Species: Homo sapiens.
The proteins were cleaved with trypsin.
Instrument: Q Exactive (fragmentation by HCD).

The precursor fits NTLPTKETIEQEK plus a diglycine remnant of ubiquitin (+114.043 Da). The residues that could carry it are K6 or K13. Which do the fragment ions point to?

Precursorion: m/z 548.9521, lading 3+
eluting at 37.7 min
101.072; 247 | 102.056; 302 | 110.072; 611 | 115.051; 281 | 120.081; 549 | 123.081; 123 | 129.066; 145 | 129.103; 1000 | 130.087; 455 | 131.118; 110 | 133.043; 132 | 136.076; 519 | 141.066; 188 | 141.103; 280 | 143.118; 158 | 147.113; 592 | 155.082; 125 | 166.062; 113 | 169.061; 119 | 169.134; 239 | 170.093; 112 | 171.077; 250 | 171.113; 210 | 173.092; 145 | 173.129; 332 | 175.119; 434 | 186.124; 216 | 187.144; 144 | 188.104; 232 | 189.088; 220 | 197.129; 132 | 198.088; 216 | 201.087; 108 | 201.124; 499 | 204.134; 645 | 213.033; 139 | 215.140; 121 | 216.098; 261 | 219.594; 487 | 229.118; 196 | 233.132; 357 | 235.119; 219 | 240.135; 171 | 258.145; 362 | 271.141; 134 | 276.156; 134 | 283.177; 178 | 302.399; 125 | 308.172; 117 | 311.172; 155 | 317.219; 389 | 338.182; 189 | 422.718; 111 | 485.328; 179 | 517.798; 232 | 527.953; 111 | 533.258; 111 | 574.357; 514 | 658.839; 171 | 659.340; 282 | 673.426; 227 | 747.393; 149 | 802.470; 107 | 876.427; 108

Checked against y1 at 147.113, y2 at 276.156 and y6 at 747.393: K6 fits, no fit for K13. K6 carries the modification: NTLPTK(+114.04)ETIEQEK.

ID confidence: 99%
Identified fragments: y1 (147.113) | y2 (276.156) | y4 (533.258) | y6 (747.393) | y7 (876.427) | y10++ (658.839) | b2 (216.098) | y1-H2O (129.103) | y1-NH3 (130.087) | y2-H2O (258.145) | b2-H2O (198.088) | b3-H2O (311.172) | a2 (188.104) | imm Q (101.072) | imm E (102.056)